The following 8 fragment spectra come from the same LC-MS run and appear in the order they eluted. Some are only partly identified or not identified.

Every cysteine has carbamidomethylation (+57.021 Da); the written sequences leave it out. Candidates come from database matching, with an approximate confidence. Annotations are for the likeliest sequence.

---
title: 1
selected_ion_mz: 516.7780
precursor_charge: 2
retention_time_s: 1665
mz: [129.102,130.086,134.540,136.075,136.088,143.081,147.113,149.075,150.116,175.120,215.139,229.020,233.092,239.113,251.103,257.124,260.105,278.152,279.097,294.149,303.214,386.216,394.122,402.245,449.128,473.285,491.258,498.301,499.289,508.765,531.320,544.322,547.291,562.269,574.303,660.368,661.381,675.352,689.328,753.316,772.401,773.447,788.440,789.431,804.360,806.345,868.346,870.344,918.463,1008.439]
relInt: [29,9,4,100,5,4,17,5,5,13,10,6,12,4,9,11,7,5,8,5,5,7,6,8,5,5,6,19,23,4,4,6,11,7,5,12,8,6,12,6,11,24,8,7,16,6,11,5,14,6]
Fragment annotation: 175.120 = y1, 260.105 = b2, 303.214 = y2, 531.320 = y4, 660.368 = y5, 773.447 = y6
Best hit: MQLEVEKR 90%
Error: -1.9 ppm
Cleavages seen: 5 of 7
Protein match: Myocardin-related transcription factor B (MRTFB, Q9ULH7)

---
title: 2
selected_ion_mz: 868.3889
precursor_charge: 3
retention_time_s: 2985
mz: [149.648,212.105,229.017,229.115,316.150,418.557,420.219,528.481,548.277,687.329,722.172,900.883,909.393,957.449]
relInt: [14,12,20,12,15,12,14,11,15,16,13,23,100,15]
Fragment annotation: 316.150 = b3, 420.219 = y4, 548.277 = y5, 900.883 = y17-NH3++, 909.393 = y17++, 957.449 = y10
Best hit: LSDIEEVPNYENQDGGSAHQGSTR 90%
Error: -3.2 ppm
Cleavages seen: 5 of 23
Protein match: Protocadherin Fat 3 (FAT3, Q8TDW7)

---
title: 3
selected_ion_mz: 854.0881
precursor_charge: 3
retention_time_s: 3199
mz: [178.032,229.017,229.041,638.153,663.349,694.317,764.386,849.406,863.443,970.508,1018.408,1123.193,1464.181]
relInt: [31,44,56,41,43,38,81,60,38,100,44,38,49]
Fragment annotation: 663.349 = y6, 764.386 = y7, 849.406 = b16++, 863.443 = y8, 970.508 = b10
Best hit: ISRPGM(ox)ALGAPEVCNQVTSSQSVR 60%

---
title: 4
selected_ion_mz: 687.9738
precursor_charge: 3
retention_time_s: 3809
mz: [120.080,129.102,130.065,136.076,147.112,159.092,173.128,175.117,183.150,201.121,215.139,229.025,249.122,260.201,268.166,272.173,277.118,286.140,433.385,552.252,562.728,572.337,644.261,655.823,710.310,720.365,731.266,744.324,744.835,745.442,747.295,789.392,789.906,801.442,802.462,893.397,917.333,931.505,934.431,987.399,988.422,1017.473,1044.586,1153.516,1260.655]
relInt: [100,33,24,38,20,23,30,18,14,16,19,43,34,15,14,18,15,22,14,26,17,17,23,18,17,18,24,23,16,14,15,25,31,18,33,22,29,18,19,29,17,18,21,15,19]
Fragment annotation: 120.080 = F immonium, 136.076 = Y immonium, 175.117 = y1, 249.122 = a2, 277.118 = b2, 562.728 = y9++, 644.261 = y10++, 744.324 = y12++, 893.397 = y15++, 987.399 = y8
Best hit: FEGQITVYHYDGGPCYR 90%
Error: -2.7 ppm
Cleavages seen: 6 of 16
Protein match: Adenylyltransferase and sulfurtransferase MOCS3 (MOCS3, O95396)

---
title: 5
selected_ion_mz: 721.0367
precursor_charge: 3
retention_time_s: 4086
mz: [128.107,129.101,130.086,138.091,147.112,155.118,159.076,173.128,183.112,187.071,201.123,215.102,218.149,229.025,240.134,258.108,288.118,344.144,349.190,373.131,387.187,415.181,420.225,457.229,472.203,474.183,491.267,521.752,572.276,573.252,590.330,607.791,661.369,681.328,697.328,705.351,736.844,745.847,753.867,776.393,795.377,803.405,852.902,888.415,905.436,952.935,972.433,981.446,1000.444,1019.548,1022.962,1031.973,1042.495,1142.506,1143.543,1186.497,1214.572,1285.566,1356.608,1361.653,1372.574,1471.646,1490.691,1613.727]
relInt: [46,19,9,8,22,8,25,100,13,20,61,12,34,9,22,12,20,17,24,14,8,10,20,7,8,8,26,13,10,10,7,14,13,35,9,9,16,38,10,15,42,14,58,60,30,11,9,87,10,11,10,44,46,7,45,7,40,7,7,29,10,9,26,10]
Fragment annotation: 129.101 = b2++, 130.086 = y1-NH3, 147.112 = y1, 681.328 = y11++, 736.844 = y12-H2O++, 745.847 = y12++, 852.902 = y14++, 1361.653 = y11, 1490.691 = y12
Best hit: KKLSVDEM(ox)IHEAQNFVEK 50%
Probably mixed in: VTGEADVEFATHEDAVAAMAK (3+, m/z 721.34): 201.123 = b2, 218.149 = y2, 349.190 = y3, 387.187 = b4, 420.225 = y4, 491.267 = y5, 573.252 = b6, 590.330 = y6, 661.369 = y7, 776.393 = y8, 905.436 = y9, 1042.495 = y10, 1143.543 = y11

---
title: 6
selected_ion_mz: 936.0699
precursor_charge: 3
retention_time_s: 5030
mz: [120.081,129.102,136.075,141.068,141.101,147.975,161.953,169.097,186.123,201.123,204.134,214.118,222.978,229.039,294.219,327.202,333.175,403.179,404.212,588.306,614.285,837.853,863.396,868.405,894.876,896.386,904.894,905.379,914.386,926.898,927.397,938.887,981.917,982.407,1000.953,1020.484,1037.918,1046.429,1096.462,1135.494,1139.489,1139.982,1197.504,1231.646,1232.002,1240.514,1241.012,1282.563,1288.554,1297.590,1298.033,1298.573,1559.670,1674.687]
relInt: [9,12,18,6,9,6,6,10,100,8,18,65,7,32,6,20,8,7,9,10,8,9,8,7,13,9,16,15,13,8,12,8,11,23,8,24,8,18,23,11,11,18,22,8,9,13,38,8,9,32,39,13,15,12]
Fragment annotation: 120.081 = F immonium, 129.102 = y1-H2O, 186.123 = a2, 201.123 = internal LS, 204.134 = y2, 214.118 = b2, 327.202 = b3, 333.175 = y3, 403.179 = internal LSDS, 404.212 = y4, 894.876 = y15++, 981.917 = y17++, 1020.484 = y9, 1037.918 = y18-NH3++, 1046.429 = y18++, 1135.494 = y10, 1139.489 = y20++, 1139.982 = y20++ isotope, 1232.002 = y22-NH3++, 1240.514 = y22++, 1241.012 = y22++ isotope, 1282.563 = y11, 1288.554 = y23-NH3++
Best hit: NVLSDSVESSDDEFFDAREEMAEGK 99%
Error: -1.6 ppm
Cleavages seen: 12 of 24
Protein match: Membrane-associated phosphatidylinositol transfer protein 3 (PITPNM3, Q9BZ71)

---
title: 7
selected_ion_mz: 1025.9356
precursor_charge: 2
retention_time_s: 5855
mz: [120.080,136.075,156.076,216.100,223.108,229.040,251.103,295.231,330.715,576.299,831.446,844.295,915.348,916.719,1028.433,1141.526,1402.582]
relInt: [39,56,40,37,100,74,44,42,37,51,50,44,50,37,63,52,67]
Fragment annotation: 120.080 = F immonium, 136.075 = Y immonium, 915.348 = y6, 1028.433 = y7, 1141.526 = y8, 1402.582 = y10
Best hit: DISGFETCIICCYEQR 90%
Error: -1.4 ppm
Cleavages seen: 4 of 15
Protein match: Protein N-lysine methyltransferase METTL21D (VCPKMT, Q9H867)

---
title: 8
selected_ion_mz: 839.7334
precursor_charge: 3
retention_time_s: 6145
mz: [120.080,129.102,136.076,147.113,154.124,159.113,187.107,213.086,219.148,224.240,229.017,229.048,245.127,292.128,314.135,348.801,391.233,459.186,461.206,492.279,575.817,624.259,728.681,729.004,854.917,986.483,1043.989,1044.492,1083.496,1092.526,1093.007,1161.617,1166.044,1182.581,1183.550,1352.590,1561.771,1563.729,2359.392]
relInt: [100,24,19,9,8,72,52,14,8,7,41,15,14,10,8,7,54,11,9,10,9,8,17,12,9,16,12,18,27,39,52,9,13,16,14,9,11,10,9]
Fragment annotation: 120.080 = F immonium, 129.102 = y1-H2O, 136.076 = Y immonium, 147.113 = y1, 159.113 = a2, 187.107 = b2, 213.086 = internal PD, 245.127 = internal FP, 314.135 = internal PDT, 391.233 = y3, 461.206 = internal FPDT, 492.279 = y4, 728.681 = y18+++, 986.483 = y16++, 1043.989 = y17++, 1044.492 = y17++ isotope, 1083.496 = y9, 1092.526 = y18++, 1166.044 = y19++, 1182.581 = y10
Best hit: SVFPDTYFSYKVDEEFATPFK 90%
Error: -0.2 ppm
Cleavages seen: 9 of 20
Protein match: Ankyrin-3 (ANK3, Q12955)

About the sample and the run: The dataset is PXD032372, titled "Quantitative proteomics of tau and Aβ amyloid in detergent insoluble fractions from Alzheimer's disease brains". The sample was obtained from Homo sapiens. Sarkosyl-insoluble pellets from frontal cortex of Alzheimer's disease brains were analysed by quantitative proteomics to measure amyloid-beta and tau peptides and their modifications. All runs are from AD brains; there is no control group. Conditions of this sample: material: frontal cortex; clinical group: Alzheimer's disease. The digestion used trypsin. The instrument was Orbitrap Eclipse, and the fragmentation method was HCD.